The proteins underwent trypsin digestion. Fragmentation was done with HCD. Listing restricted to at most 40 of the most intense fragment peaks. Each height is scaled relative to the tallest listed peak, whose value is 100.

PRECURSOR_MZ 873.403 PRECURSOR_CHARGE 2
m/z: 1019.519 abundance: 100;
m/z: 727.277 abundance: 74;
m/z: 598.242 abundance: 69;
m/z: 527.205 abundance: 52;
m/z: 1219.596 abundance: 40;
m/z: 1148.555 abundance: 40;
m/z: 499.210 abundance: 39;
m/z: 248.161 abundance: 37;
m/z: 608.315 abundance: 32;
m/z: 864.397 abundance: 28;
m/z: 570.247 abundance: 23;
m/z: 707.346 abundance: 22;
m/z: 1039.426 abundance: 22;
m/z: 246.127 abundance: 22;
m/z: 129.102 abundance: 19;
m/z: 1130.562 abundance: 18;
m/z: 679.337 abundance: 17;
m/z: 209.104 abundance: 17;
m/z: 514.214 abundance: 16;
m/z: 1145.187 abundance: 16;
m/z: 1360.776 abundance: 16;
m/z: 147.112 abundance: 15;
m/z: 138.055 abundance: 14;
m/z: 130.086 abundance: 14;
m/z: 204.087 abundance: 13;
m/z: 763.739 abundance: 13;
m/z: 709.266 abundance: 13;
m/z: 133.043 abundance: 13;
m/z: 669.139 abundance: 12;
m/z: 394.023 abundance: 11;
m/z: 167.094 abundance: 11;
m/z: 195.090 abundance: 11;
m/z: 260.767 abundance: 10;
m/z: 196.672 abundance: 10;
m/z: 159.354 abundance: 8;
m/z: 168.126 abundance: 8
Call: SNMGHAEPASGVC(cam)SLTK - 0.99
Modified residues: carbamidomethylation on C13
Molecular formula: C70H116N22O26S2
Matched intensity: 77%
Neutral mass: 1744.791 Da
Order not shown by the fragments: S1-M3, G4-H5, P8-G11, C13-L15
Peak identities:
m/z: 1019.519 abundance: 100 id: y10;
m/z: 727.277 abundance: 74 id: b7;
m/z: 598.242 abundance: 69 id: b6;
m/z: 527.205 abundance: 52 id: b5;
m/z: 1219.596 abundance: 40 id: y12;
m/z: 1148.555 abundance: 40 id: y11;
m/z: 499.210 abundance: 39 id: a5;
m/z: 248.161 abundance: 37 id: y2;
m/z: 608.315 abundance: 32 id: y5;
m/z: 864.397 abundance: 28 id: p-H2O++;
m/z: 570.247 abundance: 23 id: a6;
m/z: 707.346 abundance: 22 id: y14++;
m/z: 1039.426 abundance: 22 id: b11;
m/z: 246.127 abundance: 22 id: none;
m/z: 129.102 abundance: 19 id: y1-H2O;
m/z: 1130.562 abundance: 18 id: y11-H2O;
m/z: 679.337 abundance: 17 id: none;
m/z: 209.104 abundance: 17 id: int(HA);
m/z: 514.214 abundance: 16 id: none;
m/z: 1145.187 abundance: 16 id: none;
m/z: 1360.776 abundance: 16 id: none;
m/z: 147.112 abundance: 15 id: y1;
m/z: 138.055 abundance: 14 id: none;
m/z: 130.086 abundance: 14 id: y1-NH3;
m/z: 204.087 abundance: 13 id: none;
m/z: 763.739 abundance: 13 id: none;
m/z: 709.266 abundance: 13 id: b7-H2O;
m/z: 133.043 abundance: 13 id: Imm-C(cam);
m/z: 669.139 abundance: 12 id: none;
m/z: 394.023 abundance: 11 id: none;
m/z: 167.094 abundance: 11 id: none;
m/z: 195.090 abundance: 11 id: none;
m/z: 260.767 abundance: 10 id: none;
m/z: 196.672 abundance: 10 id: none;
m/z: 159.354 abundance: 8 id: none;
m/z: 168.126 abundance: 8 id: none